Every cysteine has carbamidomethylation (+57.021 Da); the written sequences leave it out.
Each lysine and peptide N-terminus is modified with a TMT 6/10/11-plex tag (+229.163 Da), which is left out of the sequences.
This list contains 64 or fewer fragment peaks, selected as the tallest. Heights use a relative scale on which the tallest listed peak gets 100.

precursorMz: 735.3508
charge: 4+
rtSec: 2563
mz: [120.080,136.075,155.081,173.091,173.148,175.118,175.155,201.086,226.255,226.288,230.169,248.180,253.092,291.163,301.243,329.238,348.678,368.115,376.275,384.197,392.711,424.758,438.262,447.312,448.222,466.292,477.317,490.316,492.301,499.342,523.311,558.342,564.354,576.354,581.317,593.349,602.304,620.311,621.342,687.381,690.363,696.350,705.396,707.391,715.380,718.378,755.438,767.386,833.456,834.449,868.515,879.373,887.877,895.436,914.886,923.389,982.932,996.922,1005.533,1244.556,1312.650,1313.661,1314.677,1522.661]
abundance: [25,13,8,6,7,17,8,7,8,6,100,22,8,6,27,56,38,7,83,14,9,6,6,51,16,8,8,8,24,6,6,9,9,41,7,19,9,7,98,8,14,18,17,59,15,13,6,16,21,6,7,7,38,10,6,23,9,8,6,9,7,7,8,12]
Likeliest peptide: VHN[Deamidated]DAQSFDYDHDAFLGAEEAK, probability 98%
Elemental formula: C124[13C]8H190N30[15N]2O44; Protein: Calumenin (CALU, O43852); Residues: 38-59
Fragment matches:
y1	376.28
y2	447.31
y3	576.35
y4	705.40
y6	833.46
b1	329.24
b2	466.29
b3	581.32
b3²⁺	291.16
b4	696.35
b4²⁺	348.68
b5	767.39
b5²⁺	384.20
b6	895.44
b6²⁺	448.22
b11	1522.66
b13²⁺	887.88
b14²⁺	923.39
b15²⁺	996.92
y3-H2O	558.34
y4-H2O	687.38
b14-NH3²⁺	914.89
a1	301.24
AE-CO internal	173.09
AE internal	201.09
HN[Deamidated] internal	253.09
imm F	120.08
imm Y	136.08
intact tag	230.17

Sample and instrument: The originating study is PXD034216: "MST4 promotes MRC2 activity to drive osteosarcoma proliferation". Sampled organism(s): Homo sapiens. Experimental condition: strain: SaOS-2; material: osteosarcoma cells; tmt mix: MST4 overexpression and empty vector control, three replicates each. The sample was digested using trypsin. The instrument was Orbitrap Fusion, and the fragmentation method was HCD.